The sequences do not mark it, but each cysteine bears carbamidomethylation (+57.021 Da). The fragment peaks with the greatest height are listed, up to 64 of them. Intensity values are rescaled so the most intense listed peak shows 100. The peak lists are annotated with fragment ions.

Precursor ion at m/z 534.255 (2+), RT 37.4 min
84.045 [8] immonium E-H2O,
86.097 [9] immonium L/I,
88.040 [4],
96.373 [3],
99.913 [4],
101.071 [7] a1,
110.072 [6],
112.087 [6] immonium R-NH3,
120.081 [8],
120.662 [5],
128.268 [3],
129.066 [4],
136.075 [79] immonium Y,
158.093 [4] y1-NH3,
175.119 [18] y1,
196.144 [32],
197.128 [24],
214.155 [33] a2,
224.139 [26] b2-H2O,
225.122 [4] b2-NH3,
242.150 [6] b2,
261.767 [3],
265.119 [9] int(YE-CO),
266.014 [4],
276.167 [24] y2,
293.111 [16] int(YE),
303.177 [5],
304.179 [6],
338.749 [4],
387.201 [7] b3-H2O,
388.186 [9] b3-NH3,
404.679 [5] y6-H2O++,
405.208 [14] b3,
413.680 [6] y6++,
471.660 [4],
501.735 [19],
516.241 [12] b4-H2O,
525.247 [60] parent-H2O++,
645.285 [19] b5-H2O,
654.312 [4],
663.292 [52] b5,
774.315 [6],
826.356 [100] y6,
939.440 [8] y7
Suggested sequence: QLYEEETR
Conf.: secure
PTMs: none; Molecular formula: C45H70N12O18; Intensity explained: 78%; Protein: Keratin, type II cuticular 87 (Krt87, Q6IMF0); Residues: 246-253

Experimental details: Sample details: strain: C57BL/6J; material: feces; treatment: 20% casein protein diet. Cleavage enzyme: trypsin. For these measurements the instrument was Q Exactive HF and fragmentation was done by HCD.